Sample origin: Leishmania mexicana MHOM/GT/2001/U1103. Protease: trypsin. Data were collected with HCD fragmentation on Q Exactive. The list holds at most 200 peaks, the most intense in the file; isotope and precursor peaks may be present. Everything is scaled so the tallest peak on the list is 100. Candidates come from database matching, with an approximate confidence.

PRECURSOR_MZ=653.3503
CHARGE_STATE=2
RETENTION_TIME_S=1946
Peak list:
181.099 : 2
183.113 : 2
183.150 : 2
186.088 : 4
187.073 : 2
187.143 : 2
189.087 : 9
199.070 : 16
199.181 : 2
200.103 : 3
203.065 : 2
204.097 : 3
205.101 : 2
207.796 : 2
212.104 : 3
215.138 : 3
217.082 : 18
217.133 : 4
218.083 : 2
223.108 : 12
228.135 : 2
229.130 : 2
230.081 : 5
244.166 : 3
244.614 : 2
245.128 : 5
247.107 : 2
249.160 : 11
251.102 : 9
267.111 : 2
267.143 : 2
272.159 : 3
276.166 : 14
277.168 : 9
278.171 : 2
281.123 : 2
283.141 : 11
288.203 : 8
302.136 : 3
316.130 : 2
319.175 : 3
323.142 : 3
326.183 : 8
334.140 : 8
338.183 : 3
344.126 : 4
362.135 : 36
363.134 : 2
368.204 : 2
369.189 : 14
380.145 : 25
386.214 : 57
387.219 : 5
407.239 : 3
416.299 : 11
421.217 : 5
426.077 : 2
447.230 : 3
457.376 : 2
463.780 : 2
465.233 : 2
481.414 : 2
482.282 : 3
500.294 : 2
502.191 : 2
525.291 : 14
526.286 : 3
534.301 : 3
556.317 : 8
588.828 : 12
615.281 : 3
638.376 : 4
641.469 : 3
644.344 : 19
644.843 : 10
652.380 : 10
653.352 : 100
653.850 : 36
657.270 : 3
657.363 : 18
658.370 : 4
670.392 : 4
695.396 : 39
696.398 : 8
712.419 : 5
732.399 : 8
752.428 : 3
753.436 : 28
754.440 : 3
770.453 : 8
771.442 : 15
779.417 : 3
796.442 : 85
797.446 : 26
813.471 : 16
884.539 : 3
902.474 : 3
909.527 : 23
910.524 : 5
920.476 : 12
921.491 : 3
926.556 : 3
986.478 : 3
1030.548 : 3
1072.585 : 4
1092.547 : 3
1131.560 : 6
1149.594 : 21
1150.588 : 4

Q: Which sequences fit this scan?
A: ESYITGIRPGGR
Est. probability: 99%
Other possibilities: none in contention

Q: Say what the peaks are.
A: IT-CO internal at 187.143 | a_2 at 189.087 | b_2-H2O at 199.070 | PGG internal at 212.104 | IT internal at 215.138 | b_2 at 217.082 | SY-CO internal at 223.108 | SY internal at 251.102 | ITG internal at 272.159 | b_3-H2O at 362.135 | y_4-H2O at 368.204 | y_4-NH3 at 369.189 | b_3 at 380.145 | y_4 at 386.214 | y_4 iso1 at 387.219 | y_8++ at 407.239 | y_9++ at 463.780 | SYIT internal at 465.233 | y_5-NH3 at 525.291 | y_11++ at 588.828 | y_6-NH3 at 638.376 | precursor-H2O++ at 644.344 | precursor-H2O++ iso1 at 644.843 | precursor++ at 653.352 | precursor++ iso1 at 653.850 | y_7-NH3 at 695.396 | y_7-NH3 iso1 at 696.398 | y_7 at 712.419 | y_8-NH3 at 796.442 | y_8-NH3 iso1 at 797.446 | y_8 at 813.471 | b_8-H2O at 902.474 | y_9-NH3 at 909.527 | y_9-NH3 iso1 at 910.524 | b_8 at 920.476 | y_9 at 926.556 | y_10-NH3 at 1072.585

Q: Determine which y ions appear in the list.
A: y4, y7, y8, y9 and y11.

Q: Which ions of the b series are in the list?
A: b2, b3 and b8.

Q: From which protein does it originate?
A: Uncharacterized protein (LMXM_03_0140, E9AJP9), residues 11 to 22.

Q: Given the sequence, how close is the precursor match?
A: Calculation gives m/z 653.3491, hence an error of +1.8 ppm.